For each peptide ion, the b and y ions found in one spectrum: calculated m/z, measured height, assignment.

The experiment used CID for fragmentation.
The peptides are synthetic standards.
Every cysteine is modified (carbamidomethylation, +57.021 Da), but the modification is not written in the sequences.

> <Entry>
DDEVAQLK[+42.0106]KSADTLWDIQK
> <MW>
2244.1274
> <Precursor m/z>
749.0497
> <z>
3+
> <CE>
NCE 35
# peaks
231.061[2%] b2
275.171[4%] y2
345.184[4%] y5^2
360.104[7%] b3
388.255[4%] y3
452.250[3%] y7^2
459.172[10%] b4
471.232[1%] b8^2
503.282[23%] y4
509.764[2%] y8^2
530.209[7%] b5
535.280[11%] b9^2
545.282[23%] y9^2
578.796[17%] b10^2
588.798[2%] y10^2
614.314[20%] b11^2
652.846[4%] y11^2
658.268[8%] b6
671.828[19%] b12^2
689.362[100%] y5
722.352[51%] b13^2
737.899[16%] y12^2
771.352[20%] b7
778.894[48%] b14^2
794.441[8%] y13^2
802.446[20%] y6
858.470[12%] y14^2
871.933[39%] b15^2
893.989[33%] y15^2
903.493[13%] y7
929.447[10%] b16^2
941.457[4%] b8
943.523[20%] y16^2
985.989[17%] b17^2
1008.044[8%] y17^2
1018.520[27%] y8
1050.018[53%] b18^2
1065.557[2%] y18^2
1069.552[7%] b9
1089.557[8%] y9
1156.584[5%] b10
1176.589[4%] y10
1227.622[4%] b11
1342.649[1%] b12

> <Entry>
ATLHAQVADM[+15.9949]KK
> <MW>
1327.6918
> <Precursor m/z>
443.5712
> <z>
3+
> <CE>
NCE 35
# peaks
147.113[1%] y1
173.092[6%] b2
212.121[8%] b4^2
269.139[2%] y4^2
304.657[7%] y5^2
311.669[3%] b6^2
354.191[5%] y6^2
361.203[4%] b7^2
396.722[2%] b8^2
418.221[2%] y7^2
422.243[28%] y3
423.235[50%] b4
454.235[10%] b9^2
494.272[1%] b5
522.269[45%] y9^2
537.270[16%] y4
578.811[100%] y10^2
591.800[3%] b11^2
608.307[21%] y5
622.331[9%] b6
629.335[13%] y11^2
707.376[5%] y6
721.399[5%] b7
906.471[2%] y8
907.463[3%] b9

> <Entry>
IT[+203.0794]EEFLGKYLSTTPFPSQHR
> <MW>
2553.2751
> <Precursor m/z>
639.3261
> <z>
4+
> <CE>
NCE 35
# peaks
312.178[5%] y2
386.198[2%] y6^2
418.218[2%] b2
424.223[1%] y11^3
434.725[21%] y7^2
440.236[2%] y3
478.577[2%] y12^3
485.249[10%] y8^2
521.276[4%] y13^3
527.268[8%] y4
535.773[8%] y9^2
540.283[7%] y14^3
547.261[5%] b3
561.290[4%] b8^2
577.977[8%] y15^3
579.289[20%] y10^2
624.321[33%] y5
627.000[12%] y16^3
670.014[7%] y17^3
676.304[1%] b4
699.364[2%] b10^2
713.029[36%] y18^3
717.362[7%] y12^2
742.880[3%] b11^2
771.390[4%] y6
781.410[100%] y13^2
793.403[2%] b12^2
809.920[7%] y14^2
814.404[47%] y19^3
823.372[2%] b5
843.927[3%] b13^2
866.462[7%] y15^2
868.442[32%] y7
892.454[1%] b14^2
939.997[1%] y16^2
965.988[1%] b15^2
969.490[3%] y8
1004.518[4%] y17^2
1069.039[18%] y18^2
1070.538[12%] y9
1157.570[1%] y10
1484.752[3%] b11

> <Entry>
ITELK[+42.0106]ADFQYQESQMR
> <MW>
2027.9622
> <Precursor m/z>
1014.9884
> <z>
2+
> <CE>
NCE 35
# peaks
306.159[4%] y2
434.218[9%] y3
457.266[9%] b4
480.755[3%] b8^2
521.250[50%] y4
608.774[15%] y9^2
626.316[6%] b10^2
627.371[27%] b5
650.293[45%] y5
666.288[5%] y10^2
690.346[4%] b11^2
698.408[48%] b6
701.806[8%] y11^2
754.867[2%] b12^2
778.351[59%] y6
786.859[13%] y12^2
798.383[4%] b13^2
813.435[31%] b7
843.401[33%] y13^2
862.412[1%] b14^2
907.923[66%] y14^2
927.933[3%] b15^2
941.415[75%] y7
958.446[30%] y15^2
960.504[24%] b8
1069.473[61%] y8
1088.562[36%] b9
1216.542[29%] y9
1251.626[28%] b10
1331.568[80%] y10
1379.684[25%] b11
1402.606[100%] y11
1508.727[16%] b12
1572.711[20%] y12
1595.759[3%] b13
1685.795[2%] y13
1723.817[12%] b14
1854.858[14%] b15

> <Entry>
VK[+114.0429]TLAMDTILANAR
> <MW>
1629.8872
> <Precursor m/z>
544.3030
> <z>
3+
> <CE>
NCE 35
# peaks
175.119[8%] y1
246.156[5%] y2
272.664[6%] y5^2
314.195[1%] b5^2
329.206[4%] y6^2
342.214[14%] b2
360.199[31%] y3
379.730[5%] y7^2
431.236[100%] y4
437.243[6%] y8^2
443.261[9%] b3
487.752[45%] b8^2
502.763[4%] y9^2
538.282[20%] y10^2
544.320[4%] y5
556.345[4%] b4
600.836[52%] b10^2
627.382[20%] b5
636.355[29%] b11^2
645.348[2%] y12^2
657.404[14%] y6
693.376[6%] b12^2
728.895[7%] b13^2
758.452[13%] y7
873.479[7%] y8
974.498[12%] b8
1087.582[6%] b9

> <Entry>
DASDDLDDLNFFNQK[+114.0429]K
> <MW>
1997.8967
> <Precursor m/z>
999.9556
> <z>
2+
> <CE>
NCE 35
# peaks
389.130[29%] b4
504.157[10%] b5
517.309[12%] y3
617.241[20%] b6
631.352[61%] y4
634.325[2%] y9^2
691.839[4%] y10^2
732.268[21%] b7
748.381[9%] y11^2
778.421[83%] y5
805.894[35%] y12^2
847.295[25%] b8
863.408[16%] y13^2
906.924[42%] y14^2
925.489[98%] y6
926.903[23%] b15^2
942.442[27%] y15^2
960.379[32%] b9
1039.532[100%] y7
1074.422[13%] b10
1152.616[57%] y8
1221.491[35%] b11
1267.643[59%] y9
1368.559[16%] b12
1382.670[54%] y10
1482.602[6%] b13
1495.754[15%] y11
1610.661[13%] b14
1725.808[1%] y13

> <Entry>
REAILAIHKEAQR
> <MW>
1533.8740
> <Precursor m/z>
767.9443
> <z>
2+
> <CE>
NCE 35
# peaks
286.151[15%] b2
303.178[5%] y2
357.188[17%] b3
374.215[94%] y3
384.709[5%] y6^2
441.251[2%] y7^2
452.772[11%] b8^2
470.272[17%] b4
476.770[5%] y8^2
503.257[25%] y4
516.819[28%] b9^2
533.312[6%] y9^2
581.341[38%] b10^2
583.356[28%] b5
589.854[8%] y10^2
616.859[26%] b11^2
625.372[17%] y11^2
631.352[40%] y5
654.393[83%] b6
680.888[37%] b12^2
689.894[58%] y12^2
768.411[2%] y6
881.495[46%] y7
904.536[77%] b8
952.532[68%] y8
1032.631[77%] b9
1065.616[49%] y9
1161.674[100%] b10
1178.700[23%] y10
1232.711[25%] b11
1249.738[85%] y11
1360.770[80%] b12
1378.780[80%] y12

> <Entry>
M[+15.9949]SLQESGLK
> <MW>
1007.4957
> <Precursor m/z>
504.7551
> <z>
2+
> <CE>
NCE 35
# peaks
235.075[44%] b2
317.218[16%] y3
331.179[4%] y6^2
348.159[48%] b3
387.721[8%] y7^2
404.250[36%] y4
476.217[36%] b4
533.293[56%] y5
605.260[12%] b5
661.352[100%] y6
692.292[16%] b6
774.436[64%] y7
861.468[16%] y8
862.398[20%] b8

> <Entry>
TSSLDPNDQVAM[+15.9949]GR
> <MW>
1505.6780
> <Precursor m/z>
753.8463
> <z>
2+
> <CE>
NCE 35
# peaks
232.140[2%] y2
276.119[1%] b3
379.176[5%] y3
389.203[2%] b4
450.213[15%] y4
502.235[15%] y9^2
504.230[31%] b5
549.281[7%] y5
559.748[7%] y10^2
616.290[4%] y11^2
659.806[17%] y12^2
677.340[11%] y6
703.322[1%] y13^2
715.326[3%] b7
792.367[4%] y7
830.353[5%] b8
906.410[3%] y8
958.411[4%] b9
1003.463[100%] y9
1057.480[10%] b10
1118.490[27%] y10
1128.517[5%] b11
1231.574[2%] y11
1275.552[3%] b12

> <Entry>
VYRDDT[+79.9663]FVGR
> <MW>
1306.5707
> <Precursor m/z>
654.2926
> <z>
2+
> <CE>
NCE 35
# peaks
232.140[15%] y2
263.139[1%] b2
331.209[9%] y3
387.663[2%] y6^2
415.658[1%] b6^2
419.240[10%] b3
445.176[1%] y7^2
478.277[100%] y4
489.192[1%] b7^2
523.227[9%] y8^2
534.267[26%] b4
538.726[4%] b8^2
567.237[3%] b9^2
649.294[16%] b5
774.318[16%] y6
830.308[7%] b6
889.345[7%] y7
977.376[1%] b7
1076.445[19%] b8
1133.466[3%] b9